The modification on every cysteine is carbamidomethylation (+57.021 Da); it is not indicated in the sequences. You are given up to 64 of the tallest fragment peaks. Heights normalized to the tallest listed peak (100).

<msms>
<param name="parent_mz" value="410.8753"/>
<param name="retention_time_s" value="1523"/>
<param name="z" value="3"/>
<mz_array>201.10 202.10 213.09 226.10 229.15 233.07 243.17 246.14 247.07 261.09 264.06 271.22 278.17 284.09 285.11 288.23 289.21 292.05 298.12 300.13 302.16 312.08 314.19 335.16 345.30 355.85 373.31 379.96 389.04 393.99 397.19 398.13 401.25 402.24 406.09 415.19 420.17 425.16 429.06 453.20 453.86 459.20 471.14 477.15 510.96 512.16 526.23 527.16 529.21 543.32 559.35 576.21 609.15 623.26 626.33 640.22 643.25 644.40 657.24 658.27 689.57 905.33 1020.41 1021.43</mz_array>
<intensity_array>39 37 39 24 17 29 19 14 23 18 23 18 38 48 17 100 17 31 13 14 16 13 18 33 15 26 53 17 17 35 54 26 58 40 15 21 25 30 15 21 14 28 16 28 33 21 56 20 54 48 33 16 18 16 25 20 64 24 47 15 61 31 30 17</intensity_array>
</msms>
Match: IPDSEYTHIR
Match probability: 99%
Modifications: none | Elemental formula: C54H83N15O18 | Precursor error: +0.0 ppm | Matched intensity: 29% | Source protein: Flavohemoprotein (hmp, P49852) | Location: 197-206 | Species: Bacillus subtilis
Peak identities:
- 288.23: y(2)
- 425.16: y(3)
- 213.09: y(3)^2
- 526.23: y(4)
- 345.30: y(5)^2
- 905.33: y(7)
- 453.20: y(7)^2
- 1020.41: y(8)
- 510.96: y(8)^2
- 559.35: y(9)^2
- 373.31: y(9)^3
- 529.21: b(9)^2
- 298.12: a(3)
- 527.16: y(4)+i
- 1021.43: y(8)+i

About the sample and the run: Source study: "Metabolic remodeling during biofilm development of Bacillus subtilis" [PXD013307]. Biological source: Bacillus subtilis subsp. subtilis NCIB 3610 = ATCC 6051 = DSM 10. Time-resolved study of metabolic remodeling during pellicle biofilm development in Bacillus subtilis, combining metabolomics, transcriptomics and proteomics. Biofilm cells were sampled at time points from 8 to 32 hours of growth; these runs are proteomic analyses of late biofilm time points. The proteins were cleaved with trypsin. The fragmentation method was HCD. Fragment masses are of low resolution, good to about 0.5 m/z.